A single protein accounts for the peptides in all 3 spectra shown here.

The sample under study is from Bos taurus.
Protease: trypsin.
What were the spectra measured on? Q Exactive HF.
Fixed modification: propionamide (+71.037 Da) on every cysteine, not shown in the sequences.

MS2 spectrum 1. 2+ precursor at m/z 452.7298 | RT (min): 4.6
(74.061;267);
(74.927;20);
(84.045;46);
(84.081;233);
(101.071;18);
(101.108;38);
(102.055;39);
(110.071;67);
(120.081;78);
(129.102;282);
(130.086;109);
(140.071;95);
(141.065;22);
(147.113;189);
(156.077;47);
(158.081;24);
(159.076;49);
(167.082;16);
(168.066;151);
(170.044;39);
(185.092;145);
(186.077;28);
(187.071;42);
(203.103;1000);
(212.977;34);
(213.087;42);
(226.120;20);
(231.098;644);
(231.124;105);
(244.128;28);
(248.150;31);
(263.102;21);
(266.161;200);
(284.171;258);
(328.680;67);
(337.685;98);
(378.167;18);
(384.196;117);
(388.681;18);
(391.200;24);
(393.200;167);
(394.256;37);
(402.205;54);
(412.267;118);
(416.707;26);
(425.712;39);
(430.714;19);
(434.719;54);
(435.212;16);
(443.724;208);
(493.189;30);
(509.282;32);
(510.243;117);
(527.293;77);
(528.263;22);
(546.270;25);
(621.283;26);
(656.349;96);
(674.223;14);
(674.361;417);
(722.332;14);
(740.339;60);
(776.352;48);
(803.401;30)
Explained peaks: 147.113: y(1) | 284.171: y(2) | 412.267: y(3) | 527.293: y(4) | 674.361: y(5) | 337.685: y(5) 2+ | 803.401: y(6) | 402.205: y(6) 2+ | 231.098: b(2) | 378.167: b(3) | 493.189: b(4) | 621.283: b(5) | 129.102: y(1)-H2O | 130.086: y(1)-NH3 | 266.161: y(2)-H2O | 394.256: y(3)-H2O | 509.282: y(4)-H2O | 656.349: y(5)-H2O | 328.680: y(5)-H2O 2+ | 393.200: y(6)-H2O 2+ | 213.087: b(2)-H2O | 740.339: b(6)-H2O | 74.061: a(1) | 203.103: a(2) | 443.724: p-H2O 2+ | 244.128: int(DK) | 263.102: int(FD) | 391.200: int(FDK) | 84.045: Imm-E-H2O | 84.081: Imm-K-NH3 | 101.108: Imm-K | 102.055: Imm-E | 110.071: Imm-H | 120.081: Imm-F
Proposed peptide: TEFDKHK, 0.99

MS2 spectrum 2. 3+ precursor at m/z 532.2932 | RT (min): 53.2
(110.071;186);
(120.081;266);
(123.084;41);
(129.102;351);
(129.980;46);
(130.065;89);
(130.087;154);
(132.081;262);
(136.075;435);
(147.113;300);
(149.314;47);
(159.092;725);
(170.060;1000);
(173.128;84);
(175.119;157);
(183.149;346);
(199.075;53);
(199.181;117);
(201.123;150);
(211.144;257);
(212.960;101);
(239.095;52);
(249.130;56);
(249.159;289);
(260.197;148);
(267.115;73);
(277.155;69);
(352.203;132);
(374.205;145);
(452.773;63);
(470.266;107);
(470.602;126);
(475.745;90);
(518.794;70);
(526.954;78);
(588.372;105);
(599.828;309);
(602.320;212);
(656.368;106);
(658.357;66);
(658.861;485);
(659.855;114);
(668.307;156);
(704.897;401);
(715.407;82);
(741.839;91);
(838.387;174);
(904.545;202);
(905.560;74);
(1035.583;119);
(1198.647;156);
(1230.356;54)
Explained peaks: 147.113: y(1) | 260.197: y(2) | 588.372: y(5) | 904.545: y(8) | 452.773: y(8) 2+ | 1035.583: y(9) | 1198.647: y(10) | 599.828: y(10) 2+ | 656.368: y(11) 2+ | 704.897: y(12) 2+ | 470.266: y(12) 3+ | 129.102: y(1)-H2O | 130.087: y(1)-NH3 | 374.205: int(PLY) | 136.075: Imm-Y | 159.092: Imm-W | 470.602: y(12) 3+ M+1
Proposed peptide: WPLYMSTKNTILK, 0.99

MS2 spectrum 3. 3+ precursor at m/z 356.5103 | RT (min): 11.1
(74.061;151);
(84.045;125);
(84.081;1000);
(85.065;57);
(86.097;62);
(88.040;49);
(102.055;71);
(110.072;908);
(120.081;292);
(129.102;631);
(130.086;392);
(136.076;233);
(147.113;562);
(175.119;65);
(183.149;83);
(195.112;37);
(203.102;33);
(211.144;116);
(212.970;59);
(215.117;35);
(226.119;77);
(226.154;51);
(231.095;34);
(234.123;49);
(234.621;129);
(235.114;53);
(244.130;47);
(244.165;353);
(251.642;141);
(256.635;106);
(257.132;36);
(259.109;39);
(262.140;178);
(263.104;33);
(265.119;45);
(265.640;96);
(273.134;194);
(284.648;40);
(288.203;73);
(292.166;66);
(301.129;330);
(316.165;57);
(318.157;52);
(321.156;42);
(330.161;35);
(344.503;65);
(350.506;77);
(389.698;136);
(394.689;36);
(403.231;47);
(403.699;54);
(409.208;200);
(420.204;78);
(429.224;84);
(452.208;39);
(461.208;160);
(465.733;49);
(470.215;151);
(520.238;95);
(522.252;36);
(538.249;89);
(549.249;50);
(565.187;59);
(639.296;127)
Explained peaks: 147.113: y(1) | 74.061: y(1) 2+ | 262.140: y(2) | 409.208: y(3) | 538.249: y(4) | 639.296: y(5) | 465.733: y(7) 2+ | 301.129: b(2) | 429.224: b(3) | 215.117: b(3) 2+ | 265.640: b(4) 2+ | 330.161: b(5) 2+ | 403.699: b(6) 2+ | 461.208: b(7) 2+ | 129.102: y(1)-H2O | 130.086: y(1)-NH3 | 244.130: y(2)-H2O | 520.238: y(4)-H2O | 256.635: b(4)-H2O 2+ | 321.156: b(5)-H2O 2+ | 394.689: b(6)-H2O 2+ | 452.208: b(7)-H2O 2+ | 273.134: a(2) | 350.506: p-H2O 3+ | 263.104: int(FD) | 292.166: int(YK) | 84.045: Imm-E-H2O | 84.081: Imm-K-NH3 | 88.040: Imm-D | 102.055: Imm-E | 110.072: Imm-H | 120.081: Imm-F | 136.076: Imm-Y
Proposed peptide: HYKTEFDK, 0.99

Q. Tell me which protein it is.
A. Isocitrate dehydrogenase [NADP], mitochondrial (IDH2, Q04467).

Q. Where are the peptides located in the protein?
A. WPLYMSTKNTILK (244-256), HYKTEFDK (273-280), TEFDKHK (276-282).

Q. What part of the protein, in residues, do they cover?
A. Coverage: 23 of 452 residues, 5%.